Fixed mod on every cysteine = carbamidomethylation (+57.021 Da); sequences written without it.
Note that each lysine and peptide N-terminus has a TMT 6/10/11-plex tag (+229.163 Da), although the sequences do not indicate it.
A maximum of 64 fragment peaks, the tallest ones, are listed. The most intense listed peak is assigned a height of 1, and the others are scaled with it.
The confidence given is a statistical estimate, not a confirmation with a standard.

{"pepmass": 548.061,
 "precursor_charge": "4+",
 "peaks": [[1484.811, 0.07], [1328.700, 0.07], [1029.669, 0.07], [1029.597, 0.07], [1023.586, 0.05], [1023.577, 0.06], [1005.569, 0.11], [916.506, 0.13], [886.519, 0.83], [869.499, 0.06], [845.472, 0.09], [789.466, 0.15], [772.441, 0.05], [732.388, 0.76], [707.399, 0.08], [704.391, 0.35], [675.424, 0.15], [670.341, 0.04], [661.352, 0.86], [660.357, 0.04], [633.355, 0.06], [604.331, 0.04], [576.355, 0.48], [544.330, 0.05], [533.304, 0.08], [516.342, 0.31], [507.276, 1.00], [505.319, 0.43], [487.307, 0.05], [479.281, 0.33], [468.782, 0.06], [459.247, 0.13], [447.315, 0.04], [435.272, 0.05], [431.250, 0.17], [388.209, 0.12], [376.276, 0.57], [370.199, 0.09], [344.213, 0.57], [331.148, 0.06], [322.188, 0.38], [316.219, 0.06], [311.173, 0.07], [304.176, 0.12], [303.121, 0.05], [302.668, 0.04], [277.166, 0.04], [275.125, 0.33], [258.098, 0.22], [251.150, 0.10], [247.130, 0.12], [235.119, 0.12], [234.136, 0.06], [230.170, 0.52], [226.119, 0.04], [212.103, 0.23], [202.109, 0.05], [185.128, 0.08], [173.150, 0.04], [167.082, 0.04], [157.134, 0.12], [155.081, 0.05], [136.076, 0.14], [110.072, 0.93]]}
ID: NYPGAIAIHHPNVAEK (confidence 99%)
Calculated monoisotopic mass: 2188.2159 Da | Intensity explained: 85% | Bond coverage: 15 of 15 | Organism: Achromobacter lyticus | Residues whose order the peaks leave open: none
Explained peaks:
* 376.28 = y1
* 505.32 = y2
* 576.36 = y3
* 675.42 = y4
* 789.47 = y5
* 886.52 = y6
* 1023.58 = y7
* 344.21 = b1
* 507.28 = b2
* 604.33 = b3
* 661.35 = b4
* 732.39 = b5
* 845.47 = b6
* 916.51 = b7
* 1029.60 = b8
* 487.31 = y2-H2O
* 772.44 = y5-NH3
* 869.50 = y6-NH3
* 1005.57 = y7-H2O
* 316.22 = a1
* 479.28 = a2
* 633.36 = a4
* 704.39 = a5
* 155.08 = int(PG)
* 157.13 = int(AI-CO)
* 185.13 = int(AI)
* 212.10 = int(PN)
* 226.12 = int(PGA)
* 235.12 = int(HP)
* 247.13 = int(HH-CO)
* 251.15 = int(IH)
* 275.13 = int(HH)
* 311.17 = int(PNV)
* 322.19 = int(AIH)
* 388.21 = int(IHH)
* 435.27 = int(IAIH)
* 459.25 = int(AIHH)
* 110.07 = imm(H)
* 136.08 = imm(Y)
* 230.17 = cleaved tag

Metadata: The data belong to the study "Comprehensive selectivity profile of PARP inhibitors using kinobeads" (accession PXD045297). Species sampled: Homo sapiens. Lysate mix (HEK293, K-562, placenta, HepG2) incubated with kinobeads and inhibitor dose series (30 uM start, 5-fold dilution); TMT labelled, no offline fractionation, Orbitrap LC-MS/MS. Sample details: material: lysate mix of HEK293, K-562, HepG2 cells and placenta; method: kinobeads pull-down, TMT labelled. The digestion used trypsin.